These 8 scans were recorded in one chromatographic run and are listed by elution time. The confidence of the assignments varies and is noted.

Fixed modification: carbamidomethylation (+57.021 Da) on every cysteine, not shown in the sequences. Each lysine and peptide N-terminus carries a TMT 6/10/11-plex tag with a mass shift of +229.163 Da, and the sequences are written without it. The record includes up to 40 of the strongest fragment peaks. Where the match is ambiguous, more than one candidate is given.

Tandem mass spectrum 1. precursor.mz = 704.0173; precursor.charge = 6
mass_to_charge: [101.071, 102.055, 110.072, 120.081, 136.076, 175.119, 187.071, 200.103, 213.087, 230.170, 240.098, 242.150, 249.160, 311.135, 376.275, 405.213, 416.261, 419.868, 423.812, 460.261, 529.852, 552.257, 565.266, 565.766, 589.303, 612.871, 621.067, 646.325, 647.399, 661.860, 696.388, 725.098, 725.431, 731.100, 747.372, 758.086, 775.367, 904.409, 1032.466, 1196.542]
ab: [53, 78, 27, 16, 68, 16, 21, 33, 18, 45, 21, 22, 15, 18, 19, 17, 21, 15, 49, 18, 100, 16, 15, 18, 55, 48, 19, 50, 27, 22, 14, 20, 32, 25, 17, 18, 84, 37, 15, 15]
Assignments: 376.275 (y1 +K) | 423.812 (y3²⁺ +LK) | 529.852 (y5²⁺ +PD) | 460.261 (b2 +ET) | 589.303 (b3 +E) | 646.325 (b4 +G) | 775.367 (b5 +E) | 904.409 (b6 +E) | 1032.466 (b7 +Q) | 696.388 (y8-H3PO4²⁺) | 747.372 (a5) | 187.071 (int. EG) | 200.103 (int. QA) | 213.087 (int. PD) | 242.150 (int. LQ) | 405.213 (int. QYL) | 101.071 (immonium Q) | 102.055 (immonium E) | 136.076 (immonium Y) | 230.170 (tag ion)
Proposed peptide: ETEGEEQAQYLQVTS[Phospho]CPKIPS[Phospho]S[Phospho]PDLKK (prob. 0.40) / ETEGEEQAQYLQVT[Phospho]SCPKIPS[Phospho]S[Phospho]PDLKK (prob. 0.25) / ETEGEEQAQY[Phospho]LQVTSCPKIPS[Phospho]S[Phospho]PDLKK (prob. 0.15)
Positional isomers that this scan does not fully resolve.

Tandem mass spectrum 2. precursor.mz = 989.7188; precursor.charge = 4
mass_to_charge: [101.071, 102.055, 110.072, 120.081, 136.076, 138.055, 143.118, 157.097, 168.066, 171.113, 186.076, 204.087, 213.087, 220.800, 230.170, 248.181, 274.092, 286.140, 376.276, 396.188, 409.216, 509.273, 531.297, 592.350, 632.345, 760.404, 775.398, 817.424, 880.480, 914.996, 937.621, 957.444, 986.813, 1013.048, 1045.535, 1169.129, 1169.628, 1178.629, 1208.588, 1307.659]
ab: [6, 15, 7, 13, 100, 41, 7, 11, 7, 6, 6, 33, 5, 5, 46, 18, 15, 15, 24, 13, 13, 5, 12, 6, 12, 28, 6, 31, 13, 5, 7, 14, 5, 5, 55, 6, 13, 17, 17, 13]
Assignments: 376.276 (y1 +K) | 937.621 (y4 +KGF) | 531.297 (b3 +TEA) | 632.345 (b4 +T) | 760.404 (b5 +Q) | 817.424 (b6 +G) | 1045.535 (b8 +LD) | 1208.588 (b9 +Y) | 1307.659 (b10 +V) | 143.118 (int. GL-CO) | 171.113 (int. GL) | 286.140 (int. GLD) | 101.071 (immonium Q) | 102.055 (immonium E) | 120.081 (immonium F) | 136.076 (immonium Y) | 230.170 (tag ion)
Proposed peptide: TEATQGLDYVPS[Phospho]AGTIS[Phospho]PTS[Phospho]SLEEDKGFK (prob. 0.10) / TEATQGLDYVPS[Phospho]AGTIS[Phospho]PTSS[Phospho]LEEDKGFK (prob. 0.10) / TEATQGLDYVPSAGTIS[Phospho]PTS[Phospho]S[Phospho]LEEDKGFK (prob. 0.10) / TEATQGLDYVPSAGT[Phospho]IS[Phospho]PTS[Phospho]SLEEDKGFK (prob. 0.05)
Positional isomers that this scan does not fully resolve.

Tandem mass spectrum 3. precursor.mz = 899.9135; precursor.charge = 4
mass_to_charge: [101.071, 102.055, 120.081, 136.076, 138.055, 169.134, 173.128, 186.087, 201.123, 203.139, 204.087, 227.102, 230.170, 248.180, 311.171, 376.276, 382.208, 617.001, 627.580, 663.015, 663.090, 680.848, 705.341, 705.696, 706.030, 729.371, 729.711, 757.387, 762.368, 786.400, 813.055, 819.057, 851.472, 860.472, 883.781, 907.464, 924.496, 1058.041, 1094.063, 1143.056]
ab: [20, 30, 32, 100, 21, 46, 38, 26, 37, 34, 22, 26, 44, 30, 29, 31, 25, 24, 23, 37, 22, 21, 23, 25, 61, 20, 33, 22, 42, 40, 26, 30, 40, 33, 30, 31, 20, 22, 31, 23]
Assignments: 203.139 (y2 +LA) | 924.496 (b10²⁺) | 851.472 (b9-NH3²⁺) | 1143.056 (b14-NH3²⁺) | 102.055 (immonium E) | 136.076 (immonium Y) | 230.170 (tag ion)
Proposed peptide: KDKEETEGNESS[Phospho]EATS[Phospho]PVNAIYS[Phospho]LA (prob. 0.10) / KDKEETEGNES[Phospho]SEATS[Phospho]PVNAIYS[Phospho]LA (prob. 0.10) / KDKEETEGNESSEAT[Phospho]S[Phospho]PVNAIYS[Phospho]LA (prob. 0.05) / KDKEETEGNESSEATS[Phospho]PVNAIY[Phospho]S[Phospho]LA (prob. 0.05)
Positional isomers that this scan does not fully resolve.

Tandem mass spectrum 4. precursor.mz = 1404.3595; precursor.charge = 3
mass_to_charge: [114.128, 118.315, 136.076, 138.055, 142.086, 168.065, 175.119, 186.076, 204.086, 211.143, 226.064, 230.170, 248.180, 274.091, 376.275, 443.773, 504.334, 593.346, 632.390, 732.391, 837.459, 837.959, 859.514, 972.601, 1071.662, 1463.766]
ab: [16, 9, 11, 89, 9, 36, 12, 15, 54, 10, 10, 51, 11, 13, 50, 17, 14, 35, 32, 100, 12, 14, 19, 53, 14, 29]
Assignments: 376.275 (y1 +K) | 504.334 (y2 +Q) | 632.390 (y3 +Q) | 859.514 (y5 +NL) | 972.601 (y6 +L) | 1071.662 (y7 +V) | 443.773 (b4²⁺) | 593.346 (b7²⁺ +LGE) | 1463.766 (b9 +YD) | 732.391 (b9²⁺) | 837.459 (b11²⁺ +PL) | 211.143 (int. PL) | 136.076 (immonium Y) | 230.170 (tag ion) | 837.959 (b11²⁺ M+1)
Proposed peptide: KSPDLGEYDPLTQADS[Phospho]DES[Phospho]EDDLVLNLQQK as its M+1 isotope (prob. 0.50) / KSPDLGEYDPLT[Phospho]QADS[Phospho]DESEDDLVLNLQQK as its M+1 isotope (prob. 0.20) / KSPDLGEYDPLT[Phospho]QADSDES[Phospho]EDDLVLNLQQK as its M+1 isotope (prob. 0.20)
Positional isomers that this scan does not fully resolve.

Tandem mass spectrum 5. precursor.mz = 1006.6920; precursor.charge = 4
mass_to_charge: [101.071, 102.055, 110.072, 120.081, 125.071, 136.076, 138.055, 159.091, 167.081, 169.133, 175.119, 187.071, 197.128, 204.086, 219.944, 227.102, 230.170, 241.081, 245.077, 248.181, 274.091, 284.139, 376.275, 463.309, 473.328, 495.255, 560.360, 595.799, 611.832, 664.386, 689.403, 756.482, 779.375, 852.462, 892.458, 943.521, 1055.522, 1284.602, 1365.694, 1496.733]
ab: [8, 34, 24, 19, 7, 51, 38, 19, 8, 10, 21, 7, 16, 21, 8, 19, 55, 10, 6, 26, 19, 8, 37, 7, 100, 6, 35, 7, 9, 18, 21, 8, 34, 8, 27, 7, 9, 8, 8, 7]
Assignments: 376.275 (y1 +K) | 473.328 (y2 +P) | 689.403 (y4 +SE) | 852.462 (y5 +Y) | 1365.694 (y9) | 1496.733 (y10 +M) | 779.375 (b5) | 892.458 (b6 +L) | 1055.522 (b7 +Y) | 187.071 (int. EG) | 227.102 (int. PE) | 284.139 (int. PW) | 101.071 (immonium Q) | 102.055 (immonium E) | 120.081 (immonium F) | 136.076 (immonium Y) | 159.091 (immonium W) | 230.170 (tag ion)
Proposed peptide: SEGFELYNNSAQNGS[Phospho]PES[Phospho]PQMPWTEYSEPK as its M+2 isotope (prob. 0.25) / SEGFELYNN[Deamidated]S[Phospho]AQNGS[Phospho]PESPQMPWTEYSEPK as its M+1 isotope (prob. 0.15) / SEGFELYNNS[Phospho]AQN[Deamidated]GS[Phospho]PESPQMPWTEYSEPK as its M+1 isotope (prob. 0.10) / SEGFELYN[Deamidated]NS[Phospho]AQNGS[Phospho]PESPQMPWTEYSEPK as its M+1 isotope (prob. 0.10)

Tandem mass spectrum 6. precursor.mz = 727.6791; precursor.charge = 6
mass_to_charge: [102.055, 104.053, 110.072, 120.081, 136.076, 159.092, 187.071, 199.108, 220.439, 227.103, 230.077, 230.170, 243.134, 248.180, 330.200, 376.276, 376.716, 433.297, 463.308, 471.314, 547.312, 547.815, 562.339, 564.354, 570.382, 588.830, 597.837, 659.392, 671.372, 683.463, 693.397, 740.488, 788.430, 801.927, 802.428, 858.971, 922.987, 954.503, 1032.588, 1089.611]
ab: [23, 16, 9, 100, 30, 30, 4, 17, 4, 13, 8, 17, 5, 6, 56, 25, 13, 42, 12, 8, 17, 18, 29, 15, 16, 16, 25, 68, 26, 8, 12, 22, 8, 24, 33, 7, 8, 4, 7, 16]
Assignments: 376.276 (y1 +K) | 433.297 (y2 +G) | 562.339 (y3 +E) | 659.392 (y4 +P) | 330.200 (y4²⁺) | 376.716 (b5²⁺) | 547.312 (b8²⁺ +VLE) | 597.837 (b9²⁺ +T) | 671.372 (b10²⁺ +F) | 801.927 (b12²⁺ +NF) | 922.987 (b14²⁺ +LE) | 588.830 (b9-H2O²⁺) | 187.071 (int. AD) | 199.108 (int. PE-CO) | 227.103 (int. PE) | 230.077 (int. ND) | 243.134 (int. LE) | 102.055 (immonium E) | 104.053 (immonium M) | 120.081 (immonium F) | 230.170 (tag ion) | 547.815 (b8²⁺ M+1) | 802.428 (b12²⁺ M+1)
Proposed peptide: RPPGDVLETFNFLENADDS[Phospho]DEEENDMIEGIPEGK as its M+1 isotope (prob. 0.75) / RPPGDVLETFNFLENADDS[Phospho]DEEEN[Deamidated]DMIEGIPEGK (prob. 0.05) / RPPGDVLETFNFLEN[Deamidated]ADDS[Phospho]DEEENDMIEGIPEGK (prob. 0.05)
The extra dalton could be deamidation or an isotope peak.

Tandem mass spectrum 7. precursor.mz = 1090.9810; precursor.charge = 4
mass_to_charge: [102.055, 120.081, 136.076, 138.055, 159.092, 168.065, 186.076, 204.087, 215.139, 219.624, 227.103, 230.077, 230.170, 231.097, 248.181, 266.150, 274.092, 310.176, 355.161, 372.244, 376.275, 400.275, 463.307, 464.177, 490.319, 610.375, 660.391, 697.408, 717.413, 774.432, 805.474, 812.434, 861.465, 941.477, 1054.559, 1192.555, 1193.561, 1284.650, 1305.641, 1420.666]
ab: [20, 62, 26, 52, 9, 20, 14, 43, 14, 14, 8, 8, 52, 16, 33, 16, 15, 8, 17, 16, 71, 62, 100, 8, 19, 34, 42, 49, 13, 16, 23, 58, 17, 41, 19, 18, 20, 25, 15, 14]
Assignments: 376.275 (y1 +K) | 463.307 (y2 +S) | 610.375 (y3 +F) | 697.408 (y4 +S) | 812.434 (y5 +D) | 941.477 (y6 +E) | 1054.559 (y7 +L) | 1284.650 (y9 +TE) | 400.275 (b2 +GL) | 660.391 (b4 +PY) | 717.413 (b5 +G) | 774.432 (b6 +G) | 861.465 (b7 +S) | 1192.555 (b11) | 1305.641 (b12 +I) | 1420.666 (b13 +D) | 215.139 (int. IT) | 230.077 (int. ND) | 231.097 (int. TE) | 464.177 (int. FSND) | 102.055 (immonium E) | 120.081 (immonium F) | 136.076 (immonium Y) | 230.170 (tag ion) | 1193.561 (b11 M+1)
Proposed peptide: GLPYGGSCGGGIDGGGS[Phospho]S[Phospho]VTTSGEFSNDITELEDSFSK as its M+1 isotope (prob. 0.10) / GLPYGGSCGGGIDGGGSS[Phospho]VTTSGEFS[Phospho]NDITELEDSFSK as its M+1 isotope (prob. 0.05) / GLPYGGSCGGGIDGGGSS[Phospho]VTTS[Phospho]GEFSNDITELEDSFSK as its M+1 isotope (prob. 0.05) / GLPYGGSCGGGIDGGGS[Phospho]SVTTSGEFS[Phospho]NDITELEDSFSK as its M+1 isotope (prob. 0.05)
Positional isomers that this scan does not fully resolve.

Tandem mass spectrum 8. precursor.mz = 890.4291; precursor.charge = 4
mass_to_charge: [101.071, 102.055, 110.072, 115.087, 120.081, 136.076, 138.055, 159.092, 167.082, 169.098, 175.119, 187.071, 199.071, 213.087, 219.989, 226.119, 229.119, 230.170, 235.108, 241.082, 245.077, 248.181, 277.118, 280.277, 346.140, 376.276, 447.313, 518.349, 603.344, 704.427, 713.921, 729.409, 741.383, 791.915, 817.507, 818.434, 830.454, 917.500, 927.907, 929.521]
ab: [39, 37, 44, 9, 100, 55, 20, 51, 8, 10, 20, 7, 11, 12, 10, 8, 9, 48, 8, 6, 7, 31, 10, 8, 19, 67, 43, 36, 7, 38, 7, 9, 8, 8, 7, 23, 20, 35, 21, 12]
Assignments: 376.276 (y1 +K) | 447.313 (y2 +A) | 518.349 (y3 +A) | 704.427 (y4 +W) | 817.507 (y5 +I) | 729.409 (b6) | 830.454 (b7 +T) | 929.521 (b8 +V) | 229.119 (int. VE) | 277.118 (int. FE) | 101.071 (immonium Q) | 102.055 (immonium E) | 120.081 (immonium F) | 159.092 (immonium W) | 230.170 (tag ion)
Proposed peptide: VGAGSQTVETGS[Phospho]ETEEEAIFES[Phospho]LIWAAK as its M+1 isotope (prob. 0.25) / VGAGSQTVET[Phospho]GSETEEEAIFES[Phospho]LIWAAK as its M+1 isotope (prob. 0.25) / VGAGSQTVET[Phospho]GS[Phospho]ETEEEAIFESLIWAAK as its M+1 isotope (prob. 0.15) / VGAGSQTVETGSET[Phospho]EEEAIFES[Phospho]LIWAAK as its M+1 isotope (prob. 0.10)
Positional isomers that this scan does not fully resolve.

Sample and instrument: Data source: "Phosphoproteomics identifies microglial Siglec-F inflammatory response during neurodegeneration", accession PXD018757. Sample source (organism): Mus musculus. Conditions of this sample: method: TMT labelled, phosphopeptide enrichment, LC-MS/MS. The proteins had been digested by trypsin. Fragment ions were generated by HCD.